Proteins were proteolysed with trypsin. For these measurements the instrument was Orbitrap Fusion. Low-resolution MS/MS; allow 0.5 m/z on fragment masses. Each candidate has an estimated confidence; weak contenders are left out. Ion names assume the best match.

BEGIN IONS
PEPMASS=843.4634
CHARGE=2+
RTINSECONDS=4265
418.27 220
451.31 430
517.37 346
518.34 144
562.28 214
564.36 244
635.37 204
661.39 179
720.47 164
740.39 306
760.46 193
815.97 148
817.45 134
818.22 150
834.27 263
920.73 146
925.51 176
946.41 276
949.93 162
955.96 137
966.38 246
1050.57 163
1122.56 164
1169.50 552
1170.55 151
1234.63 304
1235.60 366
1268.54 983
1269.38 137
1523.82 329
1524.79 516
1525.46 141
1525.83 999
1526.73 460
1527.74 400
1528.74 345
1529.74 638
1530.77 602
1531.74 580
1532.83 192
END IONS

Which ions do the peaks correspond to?
1268.54 = y8, 1169.50 = y7, 451.31 = y1, 1235.60 = b8, 517.37 = b2, 740.39 = y3, 946.41 = b6, 834.27 = precursor-H2O 2+, 418.27 = b1, 562.28 = y2-H2O, 1170.55 = y7 M+1, 518.34 = b2 M+1, 1269.38 = y8 M+1, 817.45 = b5

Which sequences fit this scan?
1. [TMTpro]-IVGGWEC[Carbamidomethyl]EK[TMTpro] | 99%

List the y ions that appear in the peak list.
y1, y3, y7 and y8.

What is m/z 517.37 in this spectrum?
m/z 517.37 is identified as b2, representing the first 2 residues (IV), charge 1+.

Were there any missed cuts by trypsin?
It has none.

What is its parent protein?
Prostate-specific antigen (KLK3, P33619), residues 25 to 33; the same sequence is also encoded elsewhere (other genes: 5).